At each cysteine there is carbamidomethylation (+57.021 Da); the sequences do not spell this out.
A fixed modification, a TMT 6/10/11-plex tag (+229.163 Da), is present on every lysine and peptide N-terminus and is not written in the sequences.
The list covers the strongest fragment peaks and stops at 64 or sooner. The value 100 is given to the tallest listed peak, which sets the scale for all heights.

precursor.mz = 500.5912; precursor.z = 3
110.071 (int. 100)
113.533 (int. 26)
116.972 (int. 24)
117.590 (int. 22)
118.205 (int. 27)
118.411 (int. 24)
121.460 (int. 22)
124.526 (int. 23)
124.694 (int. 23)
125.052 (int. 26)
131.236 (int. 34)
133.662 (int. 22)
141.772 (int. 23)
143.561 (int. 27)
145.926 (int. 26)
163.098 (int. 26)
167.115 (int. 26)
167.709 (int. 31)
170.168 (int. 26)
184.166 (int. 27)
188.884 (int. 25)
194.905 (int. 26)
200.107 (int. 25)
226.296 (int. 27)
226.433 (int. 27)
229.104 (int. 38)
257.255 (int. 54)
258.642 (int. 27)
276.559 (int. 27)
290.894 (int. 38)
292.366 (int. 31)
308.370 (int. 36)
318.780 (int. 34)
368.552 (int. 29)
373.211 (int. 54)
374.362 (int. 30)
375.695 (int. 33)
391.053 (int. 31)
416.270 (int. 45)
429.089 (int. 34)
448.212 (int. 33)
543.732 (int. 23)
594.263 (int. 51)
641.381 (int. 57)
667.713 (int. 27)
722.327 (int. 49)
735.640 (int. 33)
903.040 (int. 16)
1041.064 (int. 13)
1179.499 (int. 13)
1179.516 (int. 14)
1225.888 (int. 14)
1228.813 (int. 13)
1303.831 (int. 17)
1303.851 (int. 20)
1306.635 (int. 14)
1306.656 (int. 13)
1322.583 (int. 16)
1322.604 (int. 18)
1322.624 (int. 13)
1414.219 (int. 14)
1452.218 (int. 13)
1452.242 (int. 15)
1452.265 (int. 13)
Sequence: SVPQHQTCASR
Certainty: strong
Modifications: only the fixed ones
Formula: C58[13C]4H103N20[15N]O20S
Error: +0.3 ppm
Explained intensity: 17%
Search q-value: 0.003
Precursor neutral mass: 1498.752 Da
Stretches of unproven order: S1-V2, P3-Q4, T7-R11
Fragment assignments:
y5: 594.26
y6: 722.33
b2: 416.27
b4: 641.38
immonium H: 110.07

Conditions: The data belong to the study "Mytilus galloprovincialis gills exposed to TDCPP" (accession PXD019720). Biological source: Mytilus galloprovincialis. Recorded for this sample: run type: fraction series; material: gills; mixed conditions: control, solvent control (acetone) and TDCPP 10 µg/L at 7 and 28 days; extract: high pH reversed-phase peptide fraction; fraction: fraction 7. The proteins underwent trypsin digestion. Analysis was carried out on LTQ Orbitrap Elite.